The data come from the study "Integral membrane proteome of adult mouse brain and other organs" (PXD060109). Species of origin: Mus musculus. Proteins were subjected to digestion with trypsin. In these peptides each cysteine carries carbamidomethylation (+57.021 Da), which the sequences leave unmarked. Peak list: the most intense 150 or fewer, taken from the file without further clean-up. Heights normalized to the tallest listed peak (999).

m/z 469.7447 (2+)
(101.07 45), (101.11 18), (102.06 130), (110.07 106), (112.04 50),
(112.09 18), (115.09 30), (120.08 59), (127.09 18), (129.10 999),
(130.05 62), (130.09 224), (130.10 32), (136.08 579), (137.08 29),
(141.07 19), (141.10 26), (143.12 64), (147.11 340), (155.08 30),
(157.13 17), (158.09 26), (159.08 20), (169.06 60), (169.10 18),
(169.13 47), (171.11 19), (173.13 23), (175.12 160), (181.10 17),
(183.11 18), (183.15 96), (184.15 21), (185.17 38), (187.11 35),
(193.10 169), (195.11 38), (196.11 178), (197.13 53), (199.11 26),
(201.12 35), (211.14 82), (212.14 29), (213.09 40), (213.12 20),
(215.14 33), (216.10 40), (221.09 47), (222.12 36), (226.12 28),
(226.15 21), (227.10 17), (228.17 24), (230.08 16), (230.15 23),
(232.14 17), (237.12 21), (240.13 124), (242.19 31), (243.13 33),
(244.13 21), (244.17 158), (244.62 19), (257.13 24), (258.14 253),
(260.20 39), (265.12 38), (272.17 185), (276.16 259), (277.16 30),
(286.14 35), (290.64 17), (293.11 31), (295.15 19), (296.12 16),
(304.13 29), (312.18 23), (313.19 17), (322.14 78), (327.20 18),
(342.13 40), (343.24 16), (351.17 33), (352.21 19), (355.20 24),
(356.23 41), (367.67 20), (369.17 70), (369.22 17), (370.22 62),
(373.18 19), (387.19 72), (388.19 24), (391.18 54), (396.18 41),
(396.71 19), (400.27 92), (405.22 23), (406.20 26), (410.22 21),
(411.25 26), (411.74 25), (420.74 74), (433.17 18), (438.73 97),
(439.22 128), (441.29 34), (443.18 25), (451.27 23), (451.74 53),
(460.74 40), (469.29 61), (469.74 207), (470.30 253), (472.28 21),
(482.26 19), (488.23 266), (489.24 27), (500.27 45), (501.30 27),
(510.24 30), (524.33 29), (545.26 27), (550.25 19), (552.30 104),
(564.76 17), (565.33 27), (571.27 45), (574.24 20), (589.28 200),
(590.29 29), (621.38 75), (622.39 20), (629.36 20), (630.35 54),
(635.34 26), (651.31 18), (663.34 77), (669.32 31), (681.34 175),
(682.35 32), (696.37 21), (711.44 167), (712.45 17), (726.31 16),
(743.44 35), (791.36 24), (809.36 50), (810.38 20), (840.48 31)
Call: (+27.99)-TKELYEK
Est. probability: 0.85
Could also be: T(+27.99)KELYEK [0.05]
Mods: formylation on the N-terminus | Elemental formula: C42H67N9O15 | Mass error: -0.9 ppm | Matched intensity: 43% | Bond coverage: 6 of 6 | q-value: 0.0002 | Protein: Titin (Ttn, A2ASS6) | Position in protein: 33033-33039 | Protein's organism: Mus musculus | Observed mass: 937.475 Da
Marked peaks under the best match: 147.11 is y1, 276.16 is y2, 439.22 is y3, 552.30 is y4, 681.34 is y5, 405.22 is y6++, 130.05 is b1, 258.14 is b2, 387.19 is b3, 500.27 is b4, 663.34 is b5, 129.10 is y1-H2O, 130.09 is y1-NH3, 396.71 is y6-NH3++, 240.13 is b2-H2O, 482.26 is b4-H2O, 102.06 is a1, 230.15 is a2, 472.28 is a4, 635.34 is a5, 460.74 is precursor-H2O++, 469.74 is precursor++, 388.19 is internal-ELY-H2O, 406.20 is internal-ELY, 101.11 is imm K, 136.08 is imm Y, 130.10 is y1-H2O iso1, 137.08 is imm Y iso1, 277.16 is y2 iso1, 682.35 is y5 iso1